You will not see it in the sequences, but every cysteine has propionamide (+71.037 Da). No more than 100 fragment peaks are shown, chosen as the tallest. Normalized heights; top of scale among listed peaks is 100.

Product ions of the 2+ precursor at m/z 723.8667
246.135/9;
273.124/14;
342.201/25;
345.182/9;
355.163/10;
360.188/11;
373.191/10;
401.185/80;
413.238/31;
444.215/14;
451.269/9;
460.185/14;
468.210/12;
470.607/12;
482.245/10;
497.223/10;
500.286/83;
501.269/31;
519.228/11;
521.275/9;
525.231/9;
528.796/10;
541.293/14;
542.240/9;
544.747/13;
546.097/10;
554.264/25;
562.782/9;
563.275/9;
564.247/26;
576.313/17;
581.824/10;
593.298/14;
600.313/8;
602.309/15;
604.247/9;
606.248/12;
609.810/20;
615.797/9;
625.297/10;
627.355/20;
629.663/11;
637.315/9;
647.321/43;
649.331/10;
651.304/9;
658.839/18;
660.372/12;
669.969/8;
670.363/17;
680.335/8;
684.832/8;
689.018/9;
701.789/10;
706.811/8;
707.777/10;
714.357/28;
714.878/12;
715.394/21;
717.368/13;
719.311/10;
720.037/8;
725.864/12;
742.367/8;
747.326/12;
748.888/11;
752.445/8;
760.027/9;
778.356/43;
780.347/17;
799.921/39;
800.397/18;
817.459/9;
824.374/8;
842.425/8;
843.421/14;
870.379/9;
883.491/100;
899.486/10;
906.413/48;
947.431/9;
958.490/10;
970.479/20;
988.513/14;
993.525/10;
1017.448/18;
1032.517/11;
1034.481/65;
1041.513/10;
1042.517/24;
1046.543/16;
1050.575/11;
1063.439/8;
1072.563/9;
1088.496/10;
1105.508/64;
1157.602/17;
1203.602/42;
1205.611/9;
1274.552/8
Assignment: DLIAQQMM[Oxidation]PEVR
Estimated probability: 99%
Lower-ranked matches: none
Modifications: oxidation on M8
Calculated monoisotopic mass: 1445.7007 Da
Backbone bonds with an ion: 7 of 11
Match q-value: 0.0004
Source protein: V-type proton ATPase subunit E 1 (ATP6V1E1, P36543)
Species: Homo sapiens
Cleavage: one end was not made by the enzyme
Assigned peaks: 342.201 is b3, 413.238 is b4, 500.286 is y4, 541.293 is b5, 544.747 is y9-NH3²⁺, 609.810 is y10²⁺, 647.321 is y5, 714.357 is y6-CH4SO, 778.356 is y6, 800.397 is b7, 906.413 is y7, 947.431 is b8, 970.479 is y8-CH4SO, 1017.448 is y8-NH3, 1034.481 is y8, 1041.513 is y9-CH4SO, 1088.496 is y9-NH3, 1105.508 is y9

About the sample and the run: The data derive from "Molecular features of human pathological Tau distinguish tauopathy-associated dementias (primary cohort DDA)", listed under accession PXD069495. The origin of the sample is Homo sapiens. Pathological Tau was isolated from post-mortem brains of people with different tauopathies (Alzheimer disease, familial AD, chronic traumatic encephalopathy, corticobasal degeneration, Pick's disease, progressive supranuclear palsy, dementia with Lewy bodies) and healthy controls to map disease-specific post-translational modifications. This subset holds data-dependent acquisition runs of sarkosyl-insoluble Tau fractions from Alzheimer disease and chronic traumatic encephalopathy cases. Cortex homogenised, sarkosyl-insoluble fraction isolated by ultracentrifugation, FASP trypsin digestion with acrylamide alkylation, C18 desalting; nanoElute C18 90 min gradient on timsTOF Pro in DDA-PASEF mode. The sample: material: cerebral cortex; clinical group: Alzheimer disease; extract: sarkosyl-insoluble fraction. The proteins underwent trypsin digestion. Instrument: timsTOF Pro.